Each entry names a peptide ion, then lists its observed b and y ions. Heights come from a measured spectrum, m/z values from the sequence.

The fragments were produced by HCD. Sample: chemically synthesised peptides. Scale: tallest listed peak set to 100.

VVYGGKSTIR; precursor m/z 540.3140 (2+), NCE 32
175.1190	8	y1
199.1441	24	b2
331.2032	4	y6(2+)
359.7140	15	y7(2+)
362.2074	1	b3
389.2507	2	y3
419.2289	1	b4
441.2456	87	y8(2+)
476.2827	13	y4
490.7798	24	y9(2+)
604.3777	4	y5
661.3992	12	y6
718.4206	54	y7
881.4839	100	y8
980.5524	5	y9

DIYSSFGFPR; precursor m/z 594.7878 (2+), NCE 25
175.1190	2	y1
229.1183	64	b2
272.1717	27	y2
355.6847	2	y6(2+)
392.1816	20	b3
419.2401	10	y3
476.2616	40	y4
479.2137	8	b4
480.7323	33	y8(2+)
623.3300	33	y5
710.3621	50	y6
770.3356	1	b7
797.3940	83	y7
917.4039	1	b8
960.4574	100	y8

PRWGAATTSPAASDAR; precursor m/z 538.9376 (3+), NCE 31
175.1190	2	y1
246.1561	36	y2
254.1611	3	b2
284.6532	2	b5(2+)
320.1717	5	b6(2+)
344.1747	54	y7(2+)
361.1830	2	y3
370.6956	4	b7(2+)
387.6907	7	y8(2+)
421.2194	2	b8(2+)
438.2145	1	y9(2+)
448.2150	9	y4
519.2521	29	y5
568.2991	7	b5
590.2892	32	y6
639.3362	18	b6
687.3420	100	y7
740.3839	14	b7
774.3741	18	y8
841.4315	8	b8
875.4218	5	y9
928.4636	17	b9

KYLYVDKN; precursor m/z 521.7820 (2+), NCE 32
133.0608	28	y1
261.1557	100	y2
292.1656	61	b2
376.1827	61	y3
405.2496	33	b3
475.2511	33	y4
568.3130	44	b4
638.3144	67	y5
667.3813	61	b5
751.3985	100	y6
782.4083	100	b6
914.4618	94	y7

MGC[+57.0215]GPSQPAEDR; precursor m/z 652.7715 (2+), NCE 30
175.1190	9	y1
189.0692	4	b2
290.1459	11	y2
349.0999	23	b3
406.1213	8	b4
419.1885	5	y3
450.2145	14	y8(2+)
478.7253	7	y9(2+)
490.2256	3	y4
558.7405	18	y10(2+)
587.2784	100	y5
715.3369	12	y6
718.2647	7	b7
802.3690	11	y7
899.4218	52	y8
956.4432	59	y9
1116.4739	6	y10
1173.4954	9	y11

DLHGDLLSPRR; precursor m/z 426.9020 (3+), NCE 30
175.1190	14	y1
214.6400	2	y3(2+)
229.1183	2	b2
258.1561	2	y4(2+)
314.6981	2	y5(2+)
366.1772	9	b3
371.2401	42	y6(2+)
423.1987	7	b4
428.2728	5	y3
428.7536	7	y7(2+)
457.2643	100	y8(2+)
515.3049	6	y4
525.7938	48	y9(2+)
538.2256	4	b5
628.3889	2	y5
651.3097	5	b6
741.4730	1	y6
913.5214	1	y8